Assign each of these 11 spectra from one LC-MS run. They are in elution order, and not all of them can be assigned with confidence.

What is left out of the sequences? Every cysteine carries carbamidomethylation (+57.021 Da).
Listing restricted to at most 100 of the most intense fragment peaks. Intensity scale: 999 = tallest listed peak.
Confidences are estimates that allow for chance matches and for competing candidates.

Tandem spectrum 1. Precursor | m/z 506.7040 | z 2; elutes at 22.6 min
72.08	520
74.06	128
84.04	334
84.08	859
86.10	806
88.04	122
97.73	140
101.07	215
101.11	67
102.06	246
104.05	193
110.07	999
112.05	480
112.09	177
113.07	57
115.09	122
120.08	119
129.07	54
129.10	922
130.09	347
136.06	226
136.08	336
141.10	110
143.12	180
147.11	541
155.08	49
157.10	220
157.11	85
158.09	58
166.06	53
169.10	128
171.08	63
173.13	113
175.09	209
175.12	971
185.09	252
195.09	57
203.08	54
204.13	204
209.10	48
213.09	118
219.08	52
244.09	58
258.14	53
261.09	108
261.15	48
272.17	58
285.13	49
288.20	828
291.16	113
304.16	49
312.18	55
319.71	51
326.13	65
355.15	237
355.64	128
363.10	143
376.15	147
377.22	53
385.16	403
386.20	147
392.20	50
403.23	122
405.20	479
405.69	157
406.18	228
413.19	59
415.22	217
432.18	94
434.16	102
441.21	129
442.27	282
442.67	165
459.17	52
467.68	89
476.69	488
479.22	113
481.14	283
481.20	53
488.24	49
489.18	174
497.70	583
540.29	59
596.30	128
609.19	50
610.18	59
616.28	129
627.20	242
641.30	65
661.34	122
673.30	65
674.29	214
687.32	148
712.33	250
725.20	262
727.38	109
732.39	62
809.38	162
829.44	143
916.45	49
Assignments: nothing assigned
What it could be: not identified

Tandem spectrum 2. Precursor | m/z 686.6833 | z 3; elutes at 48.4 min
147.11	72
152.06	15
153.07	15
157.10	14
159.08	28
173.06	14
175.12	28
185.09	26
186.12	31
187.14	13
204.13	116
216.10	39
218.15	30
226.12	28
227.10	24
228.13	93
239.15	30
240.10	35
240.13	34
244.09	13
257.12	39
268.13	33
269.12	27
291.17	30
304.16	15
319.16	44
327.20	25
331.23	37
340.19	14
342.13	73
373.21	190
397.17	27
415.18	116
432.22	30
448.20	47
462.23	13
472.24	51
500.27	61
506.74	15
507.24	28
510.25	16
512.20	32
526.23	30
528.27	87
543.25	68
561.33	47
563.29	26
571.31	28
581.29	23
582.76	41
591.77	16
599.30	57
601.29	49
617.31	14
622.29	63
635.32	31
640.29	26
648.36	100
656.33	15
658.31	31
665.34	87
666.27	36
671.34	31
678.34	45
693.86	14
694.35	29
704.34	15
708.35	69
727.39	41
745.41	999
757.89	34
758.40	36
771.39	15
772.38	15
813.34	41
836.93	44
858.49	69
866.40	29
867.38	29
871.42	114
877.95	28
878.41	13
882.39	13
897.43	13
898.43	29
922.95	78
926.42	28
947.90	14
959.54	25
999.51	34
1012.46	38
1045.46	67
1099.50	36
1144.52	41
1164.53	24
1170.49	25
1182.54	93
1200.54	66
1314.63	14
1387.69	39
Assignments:
mz,ion
147.11,y1 +K
218.15,y2 +A
331.23,y3 +L
561.33,y5 +TE
648.36,y6 +S
745.41,y7 +P
373.21,y7^2
858.49,y8 +I
959.54,y9 +T
581.29,y11^2 +DS
1387.69,y13 +PE
694.35,y13^2
758.40,y14^2 +K
159.08,b2 +AS
543.25,b5 +QQQ
671.34,b6 +K
897.43,b8 +PE
1012.46,b9 +D
506.74,b9^2
1099.50,b10 +S
1200.54,b11 +T
727.39,y7-18
877.95,y16-17^2
269.12,b3-18
526.23,b5-17
1182.54,b11-18
591.77,b11-18^2
157.10,internal PS-28
185.09,internal PS
216.10,internal SQ
227.10,internal PE
257.12,internal QQ
342.13,internal PED
415.18,internal PSTE
528.27,internal PSTEL
599.30,internal PSTELA
What it could be:
1. ASQQQKPEDSTIPSTELAK | firm, 99%
Precursor error: +0.2 ppm
Intensity explained: 55%
Protein's organism: Mus musculus
Stretches of unproven order: A1-S2, P7-E8, T15-E16

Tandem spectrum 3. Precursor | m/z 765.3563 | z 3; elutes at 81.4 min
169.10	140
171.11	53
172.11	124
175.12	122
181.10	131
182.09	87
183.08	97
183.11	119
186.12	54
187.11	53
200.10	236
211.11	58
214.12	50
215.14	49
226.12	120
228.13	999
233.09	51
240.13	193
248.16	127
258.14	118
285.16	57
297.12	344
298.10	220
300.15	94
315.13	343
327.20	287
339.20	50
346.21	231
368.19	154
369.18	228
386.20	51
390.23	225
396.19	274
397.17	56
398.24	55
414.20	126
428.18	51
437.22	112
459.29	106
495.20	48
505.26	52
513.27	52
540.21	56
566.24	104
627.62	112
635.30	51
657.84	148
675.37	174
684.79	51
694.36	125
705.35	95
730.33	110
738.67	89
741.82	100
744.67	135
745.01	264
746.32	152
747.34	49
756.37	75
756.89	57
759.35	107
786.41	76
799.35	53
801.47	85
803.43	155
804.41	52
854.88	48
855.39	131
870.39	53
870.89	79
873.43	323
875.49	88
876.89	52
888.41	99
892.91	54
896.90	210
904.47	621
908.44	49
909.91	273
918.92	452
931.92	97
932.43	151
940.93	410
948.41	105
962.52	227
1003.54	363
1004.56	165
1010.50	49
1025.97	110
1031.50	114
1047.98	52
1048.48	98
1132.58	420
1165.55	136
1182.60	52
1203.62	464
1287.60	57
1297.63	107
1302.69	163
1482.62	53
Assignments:
mz,ion
248.16,y2 +TK
390.23,y4 +AA
505.26,y5 +D
705.35,y7 +AE
873.43,y9 +PA
437.22,y9^2
940.93,y20^2
1047.98,y22^2 +DV
200.10,b2 +QA
315.13,b3 +D
414.20,b4 +V
187.11,y4-17^2
931.92,y20-18^2
932.43,y20-17^2
182.09,b2-18
183.08,b2-17
297.12,b3-18
298.10,b3-17
396.19,b4-18
397.17,b4-17
635.30,b7-18
172.11,a2
386.20,a4
759.35,p-18^3
214.12,internal AAA
240.13,internal PAA
300.15,internal TTP
339.20,internal VPAA
369.18,internal PAAE
1048.48,y22^2 iso1
What it could be:
1. QADVPAAVTDAAATTPAAEDAATK with a potassium ion in place of a proton (+37.956 Da) (unlocalised) | tentative, 40%

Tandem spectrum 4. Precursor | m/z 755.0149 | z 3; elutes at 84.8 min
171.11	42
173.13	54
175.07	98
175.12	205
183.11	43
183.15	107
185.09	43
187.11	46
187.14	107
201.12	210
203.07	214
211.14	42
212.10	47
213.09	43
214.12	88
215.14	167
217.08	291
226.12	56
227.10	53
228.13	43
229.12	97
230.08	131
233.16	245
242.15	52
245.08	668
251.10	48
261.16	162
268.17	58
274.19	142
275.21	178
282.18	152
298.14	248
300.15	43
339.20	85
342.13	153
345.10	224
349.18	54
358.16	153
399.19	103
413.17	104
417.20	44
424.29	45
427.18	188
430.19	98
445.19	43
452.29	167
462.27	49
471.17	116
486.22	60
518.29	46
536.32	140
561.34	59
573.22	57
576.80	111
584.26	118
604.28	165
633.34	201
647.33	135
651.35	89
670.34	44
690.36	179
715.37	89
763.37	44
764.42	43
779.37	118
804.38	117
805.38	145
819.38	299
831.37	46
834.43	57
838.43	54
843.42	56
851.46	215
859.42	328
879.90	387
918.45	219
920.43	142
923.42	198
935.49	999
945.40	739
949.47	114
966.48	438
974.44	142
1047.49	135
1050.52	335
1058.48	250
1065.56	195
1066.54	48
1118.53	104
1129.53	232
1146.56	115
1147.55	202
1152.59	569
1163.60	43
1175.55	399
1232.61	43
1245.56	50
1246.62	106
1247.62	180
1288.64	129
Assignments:
mz,ion
275.21,y2 +KK
518.29,y5 +AGD
647.33,y6 +E
819.38,y8 +GD
918.45,y9 +V
1047.49,y10 +E
1118.53,y11 +A
1175.55,y12 +G
1288.64,y13 +L
831.37,y16^2 +EDE
879.90,y17^2 +P
923.42,y18^2 +S
203.07,b2 +DS
417.20,b4 +LT
187.11,y3-17^2
298.14,b3-18
399.19,b4-18
486.22,b5-18
175.07,a2
242.15,internal LGA
300.15,internal ELG
342.13,internal PED
358.16,internal DEL
471.17,internal PEDE
584.26,internal PEDEL
What it could be:
1. DSLTSPEDELGAEVGDEAGDKK with an M+1 precursor | firm, 99%
Intensity explained: 24%
Protein's organism: Mus musculus
Stretches of unproven order: D1-S2, L3-T4, E7-E9, G15-D16, A18-D20

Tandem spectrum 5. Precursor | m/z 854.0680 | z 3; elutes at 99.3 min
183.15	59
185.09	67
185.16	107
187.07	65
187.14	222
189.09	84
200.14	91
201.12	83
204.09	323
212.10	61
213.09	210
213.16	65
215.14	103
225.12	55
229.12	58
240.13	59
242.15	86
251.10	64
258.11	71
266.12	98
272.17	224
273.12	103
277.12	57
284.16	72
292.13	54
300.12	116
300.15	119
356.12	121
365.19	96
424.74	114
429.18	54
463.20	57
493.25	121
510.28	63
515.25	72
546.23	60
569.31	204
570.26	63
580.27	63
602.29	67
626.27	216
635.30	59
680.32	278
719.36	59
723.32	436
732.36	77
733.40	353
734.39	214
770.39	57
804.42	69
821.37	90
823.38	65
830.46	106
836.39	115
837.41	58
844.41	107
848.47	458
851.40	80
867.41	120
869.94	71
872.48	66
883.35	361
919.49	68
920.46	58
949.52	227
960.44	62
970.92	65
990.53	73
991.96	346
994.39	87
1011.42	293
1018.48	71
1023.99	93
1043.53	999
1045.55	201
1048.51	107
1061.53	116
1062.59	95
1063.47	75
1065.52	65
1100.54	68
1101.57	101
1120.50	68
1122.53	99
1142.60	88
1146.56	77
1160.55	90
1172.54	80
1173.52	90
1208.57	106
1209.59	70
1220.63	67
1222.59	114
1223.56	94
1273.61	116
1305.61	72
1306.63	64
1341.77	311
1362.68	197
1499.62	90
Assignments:
mz,ion
272.17,y2 +PR
510.28,y4 +HT
848.47,y7 +PLQ
424.74,y7^2
949.52,y8 +T
1062.59,y9 +I
991.96,y17^2
1048.51,y18^2 +L
1172.54,y20^2 +TF
493.25,y4-17
734.39,y6-17
830.46,y7-18
300.12,b3-18
189.09,a2
What it could be:
1. ESTFLDEGPNEQEITPLQHTPR + a sodium ion in place of a proton (+21.982 Da) (site open) | tentative, 40%

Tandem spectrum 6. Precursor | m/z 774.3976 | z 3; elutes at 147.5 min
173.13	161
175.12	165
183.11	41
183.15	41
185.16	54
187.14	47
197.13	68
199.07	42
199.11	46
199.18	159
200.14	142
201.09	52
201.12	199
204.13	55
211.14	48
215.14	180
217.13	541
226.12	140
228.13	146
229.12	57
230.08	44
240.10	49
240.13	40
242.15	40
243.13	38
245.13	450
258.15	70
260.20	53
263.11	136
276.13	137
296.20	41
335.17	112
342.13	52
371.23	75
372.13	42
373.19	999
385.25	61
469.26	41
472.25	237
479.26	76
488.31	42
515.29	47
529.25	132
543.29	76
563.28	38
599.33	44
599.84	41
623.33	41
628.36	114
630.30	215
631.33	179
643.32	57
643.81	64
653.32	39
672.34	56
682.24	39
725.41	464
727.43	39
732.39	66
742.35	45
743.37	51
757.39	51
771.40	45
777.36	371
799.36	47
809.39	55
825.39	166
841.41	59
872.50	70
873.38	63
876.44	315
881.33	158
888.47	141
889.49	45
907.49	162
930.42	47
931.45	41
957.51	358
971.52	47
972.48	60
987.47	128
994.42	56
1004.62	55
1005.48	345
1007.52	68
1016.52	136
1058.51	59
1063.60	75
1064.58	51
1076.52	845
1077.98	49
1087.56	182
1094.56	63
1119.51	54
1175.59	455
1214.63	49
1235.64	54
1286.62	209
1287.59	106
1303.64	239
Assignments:
mz,ion
175.12,y1 +R
385.25,y3 +PL
628.36,y5 +GW
725.41,y6 +P
888.47,y7 +Y
1016.52,y8 +Q
1087.56,y9 +A
215.14,b2 +IT
371.23,b4 +VG
1005.48,b9
1119.51,b10 +N
1303.64,b12 +LA
197.13,b2-18
296.20,b3-18
987.47,b9-18
1286.62,b12-17
187.14,a2
240.13,internal TVG-18
258.15,internal TVG
372.13,internal PCN
What it could be:
1. ITVGVYDPCNLAQYPGWPLR with an M+2 precursor | firm, 99%
Intensity explained: 22%
Protein's organism: Mus musculus
Stretches of unproven order: I1-T2, V3-G4, V5-C9, G16-W17, P18-L19

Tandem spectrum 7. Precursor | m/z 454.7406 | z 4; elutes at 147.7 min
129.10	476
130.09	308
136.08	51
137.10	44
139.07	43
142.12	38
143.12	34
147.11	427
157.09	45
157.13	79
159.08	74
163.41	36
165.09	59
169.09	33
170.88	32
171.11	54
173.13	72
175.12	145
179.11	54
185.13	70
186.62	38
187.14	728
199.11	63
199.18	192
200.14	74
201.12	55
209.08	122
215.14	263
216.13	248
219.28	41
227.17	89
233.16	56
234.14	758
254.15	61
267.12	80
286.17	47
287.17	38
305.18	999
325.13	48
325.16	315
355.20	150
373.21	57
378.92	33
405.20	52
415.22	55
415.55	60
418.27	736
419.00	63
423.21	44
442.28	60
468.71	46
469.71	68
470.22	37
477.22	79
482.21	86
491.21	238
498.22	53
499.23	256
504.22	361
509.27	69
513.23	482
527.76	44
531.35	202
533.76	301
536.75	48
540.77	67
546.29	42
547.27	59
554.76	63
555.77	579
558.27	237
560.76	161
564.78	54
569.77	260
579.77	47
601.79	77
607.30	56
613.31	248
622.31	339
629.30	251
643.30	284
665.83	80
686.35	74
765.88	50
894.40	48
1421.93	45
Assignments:
mz,ion
147.11,y1 +K
234.14,y2 +S
305.18,y3 +A
418.27,y4 +I
531.35,y5 +I
622.31,y11^2
665.83,y12^2 +S
765.88,y14^2 +SL
215.14,b2 +TL
286.17,b3 +A
373.21,b4 +S
129.10,y1-18
130.09,y1-17
216.13,y2-18
287.17,y3-18
201.12,y4-17^2
564.78,y10-18^2
613.31,y11-18^2
355.20,b4-18
187.14,a2
157.13,internal LA-28
159.08,internal AS
185.13,internal LA
199.18,internal II-28
227.17,internal II
What it could be:
1. TLASLSPETSLFIIASK plus a calcium ion in place of two protons (+37.947 Da), site not determined | good, 90%

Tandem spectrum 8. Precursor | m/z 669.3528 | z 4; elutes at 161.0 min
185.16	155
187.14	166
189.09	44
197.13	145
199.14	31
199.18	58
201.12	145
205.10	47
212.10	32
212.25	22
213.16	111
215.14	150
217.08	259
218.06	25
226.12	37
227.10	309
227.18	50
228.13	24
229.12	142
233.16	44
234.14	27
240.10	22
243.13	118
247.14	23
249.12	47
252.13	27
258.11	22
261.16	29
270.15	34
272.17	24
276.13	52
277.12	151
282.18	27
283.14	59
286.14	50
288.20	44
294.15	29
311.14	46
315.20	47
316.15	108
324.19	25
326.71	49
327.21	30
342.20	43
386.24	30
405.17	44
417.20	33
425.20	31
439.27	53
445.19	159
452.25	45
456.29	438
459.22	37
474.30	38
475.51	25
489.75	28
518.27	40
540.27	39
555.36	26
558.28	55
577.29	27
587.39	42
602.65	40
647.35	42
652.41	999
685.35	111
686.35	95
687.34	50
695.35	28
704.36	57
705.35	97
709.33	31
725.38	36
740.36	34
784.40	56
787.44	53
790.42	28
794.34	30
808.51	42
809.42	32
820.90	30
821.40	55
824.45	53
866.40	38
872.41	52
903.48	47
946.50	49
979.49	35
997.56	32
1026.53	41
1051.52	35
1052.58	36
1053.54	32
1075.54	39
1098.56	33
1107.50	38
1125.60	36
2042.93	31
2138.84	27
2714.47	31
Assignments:
mz,ion
288.20,y2 +LR
456.29,y4 +PA
555.36,y5 +V
652.41,y6 +P
326.71,y6^2
808.51,y8 +GV
1052.58,y10 +ED
217.08,b2 +SE
316.15,b3 +V
445.19,b4 +E
558.28,b5 +I
1098.56,b11
439.27,y4-17
518.27,y10-17^2
540.27,b5-18
809.42,b8-18
189.09,a2
417.20,a4
252.13,internal PAT-18
270.15,internal PAT
282.18,internal IPA
324.19,internal VEI-18
342.20,internal VEI
What it could be:
1. SEVEIPATVTAFVFEEDGVPVPALR with an M+2 precursor | good, 90%
Intensity explained: 38%
Protein's organism: Mus musculus
Stretches of unproven order: S1-E2, P6-A11, F12-E15, E16-D17, G18-V19, P22-A23, L24-R25

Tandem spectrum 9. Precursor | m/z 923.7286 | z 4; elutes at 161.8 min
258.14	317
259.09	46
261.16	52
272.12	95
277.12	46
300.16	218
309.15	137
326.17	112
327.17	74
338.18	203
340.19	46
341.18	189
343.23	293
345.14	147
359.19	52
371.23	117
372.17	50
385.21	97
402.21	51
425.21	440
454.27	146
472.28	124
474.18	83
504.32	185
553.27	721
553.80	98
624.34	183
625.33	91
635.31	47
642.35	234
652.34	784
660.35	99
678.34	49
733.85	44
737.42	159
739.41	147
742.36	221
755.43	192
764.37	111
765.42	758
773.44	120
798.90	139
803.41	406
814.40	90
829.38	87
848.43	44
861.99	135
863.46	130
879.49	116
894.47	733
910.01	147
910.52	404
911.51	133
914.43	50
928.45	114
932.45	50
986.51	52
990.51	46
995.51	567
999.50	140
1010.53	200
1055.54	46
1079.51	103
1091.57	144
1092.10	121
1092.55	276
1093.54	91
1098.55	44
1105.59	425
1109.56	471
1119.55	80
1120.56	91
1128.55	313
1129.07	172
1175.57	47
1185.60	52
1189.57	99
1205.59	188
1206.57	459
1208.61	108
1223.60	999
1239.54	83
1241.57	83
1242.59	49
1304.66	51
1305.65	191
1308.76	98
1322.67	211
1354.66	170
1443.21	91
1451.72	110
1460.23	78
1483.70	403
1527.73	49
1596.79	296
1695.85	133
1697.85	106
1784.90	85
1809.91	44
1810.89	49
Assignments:
mz,ion
338.18,y2 +YR
425.21,y3 +S
553.27,y4 +Q
652.34,y5 +V
765.42,y6 +L
894.47,y7 +E
995.51,y8 +T
1109.56,y9 +N
1223.60,y10 +N
1322.67,y11 +V
258.14,b3 +LSG
371.23,b4 +L
472.28,b5 +T
660.35,b7 +ST
773.44,b8 +L
635.31,y5-17
1205.59,y10-18
1206.57,y10-17
1304.66,y11-18
454.27,b5-18
642.35,b7-18
755.43,b8-18
990.51,b19-18^2
1055.54,b20-17^2
343.23,a4
259.09,internal EE
261.16,internal LF
326.17,internal LPD
345.14,internal SQE
359.19,internal SGLT
474.18,internal SQEE
1305.65,y11-18 iso1
What it could be:
1. LSGLTSTLPDTVLSHLFSQEELVNNTELVQSYR with an M+1 precursor | fair, 75%
2. LSGLTSTLPDTVLSHLFSQ[Deamidated]EELVNNTELVQSYR | speculative, 10%
Protein's organism: Mus musculus

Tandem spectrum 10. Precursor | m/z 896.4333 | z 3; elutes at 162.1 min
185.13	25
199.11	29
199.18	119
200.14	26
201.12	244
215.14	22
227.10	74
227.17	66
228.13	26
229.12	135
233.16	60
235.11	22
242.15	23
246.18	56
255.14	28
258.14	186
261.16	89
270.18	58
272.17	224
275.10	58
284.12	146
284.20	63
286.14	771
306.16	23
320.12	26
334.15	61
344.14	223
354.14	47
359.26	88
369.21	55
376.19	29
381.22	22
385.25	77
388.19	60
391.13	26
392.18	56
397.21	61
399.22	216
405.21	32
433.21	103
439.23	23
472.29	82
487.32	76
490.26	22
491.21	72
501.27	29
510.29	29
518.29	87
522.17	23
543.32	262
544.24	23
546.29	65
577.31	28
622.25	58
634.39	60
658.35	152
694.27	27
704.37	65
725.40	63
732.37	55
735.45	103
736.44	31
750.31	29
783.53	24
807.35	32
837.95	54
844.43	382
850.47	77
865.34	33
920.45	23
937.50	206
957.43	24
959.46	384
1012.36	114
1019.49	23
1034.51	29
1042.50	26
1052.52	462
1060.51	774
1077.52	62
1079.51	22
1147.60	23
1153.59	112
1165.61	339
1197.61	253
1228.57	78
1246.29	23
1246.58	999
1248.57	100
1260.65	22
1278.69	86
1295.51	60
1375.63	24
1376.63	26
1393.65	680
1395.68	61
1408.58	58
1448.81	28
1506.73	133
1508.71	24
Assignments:
mz,ion
246.18,y2 +VK
359.26,y3 +L
487.32,y5 +GA
634.39,y6 +F
735.45,y7 +T
850.47,y8 +D
937.50,y9 +S
1052.52,y10 +D
1165.61,y11 +L
1278.69,y12 +L
1448.81,y14 +GL
837.95,y16^2 +PE
229.12,b2 +DL
344.14,b3 +D
491.21,b4 +F
622.25,b5 +M
750.31,b6 +Q
865.34,b7 +D
1012.36,b8 +M[Oxidation]
1295.51,b11 +PEG
1408.58,b12 +L
1034.51,y10-18
1147.60,y11-18
201.12,a2
242.15,internal GAL
284.12,internal PEG
284.20,internal GLL
376.19,internal LDF
391.13,internal QDM[Oxidation]
397.21,internal PEGL
510.29,internal PEGLL
522.17,internal MQDM[Oxidation]
What it could be:
1. DLDFMQDM[Oxidation]PEGLLLDSDTFGALVK with an M+1 precursor | good, 90%
Intensity explained: 28%
Protein's organism: Mus musculus
Stretches of unproven order: D1-L2, P9-E10, G20-A21, V23-K24

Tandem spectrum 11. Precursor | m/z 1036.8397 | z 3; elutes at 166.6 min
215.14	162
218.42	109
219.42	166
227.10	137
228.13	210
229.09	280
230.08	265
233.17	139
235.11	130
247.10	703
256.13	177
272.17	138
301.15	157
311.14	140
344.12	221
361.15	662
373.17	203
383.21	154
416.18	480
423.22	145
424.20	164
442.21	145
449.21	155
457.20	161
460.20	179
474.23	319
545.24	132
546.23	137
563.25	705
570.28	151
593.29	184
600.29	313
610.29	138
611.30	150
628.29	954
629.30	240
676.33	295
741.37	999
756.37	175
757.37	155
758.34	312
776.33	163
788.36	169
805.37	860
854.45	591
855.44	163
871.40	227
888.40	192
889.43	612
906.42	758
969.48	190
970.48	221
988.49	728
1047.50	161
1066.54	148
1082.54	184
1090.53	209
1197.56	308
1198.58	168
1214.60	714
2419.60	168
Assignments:
mz,ion
247.10,y2 +NN
361.15,y3 +N
474.23,y4 +L
1214.60,y10
969.48,y25^3
301.15,b3 +SNV
416.18,b4 +D
563.25,b5 +F
676.33,b6 +L
805.37,b7 +E
906.42,b8 +T
229.09,y2-18
230.08,y2-17
344.12,y3-17
457.20,y4-17
756.37,y6-17
1197.56,y10-17
545.24,b5-18
215.14,internal LT
227.10,internal PE
228.13,internal LN
256.13,internal PAS
442.21,internal PASW
449.21,internal STM[Oxidation]L
460.20,internal SWW
628.29,internal PASWW
741.37,internal PASWWI
What it could be:
1. SNVDFLETPELTSTM[Oxidation]LVPASWWILNNN with an M+1 precursor | good, 90%
Intensity explained: 59%
Protein's organism: Mus musculus
Stretches of unproven order: S1-N2, P9-V17, P18-I23

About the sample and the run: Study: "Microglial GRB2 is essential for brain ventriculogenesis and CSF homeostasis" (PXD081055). Species sampled: Mus musculus. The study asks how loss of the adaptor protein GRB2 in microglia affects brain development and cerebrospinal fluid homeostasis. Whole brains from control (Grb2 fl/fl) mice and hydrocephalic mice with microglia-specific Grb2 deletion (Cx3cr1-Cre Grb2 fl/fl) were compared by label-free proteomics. Recorded for this sample: material: whole brain; genotype: wild type (Grb2 fl/fl control). Proteins were proteolysed with trypsin. The fragmentation method was HCD, and the measurements were made on Q Exactive Plus.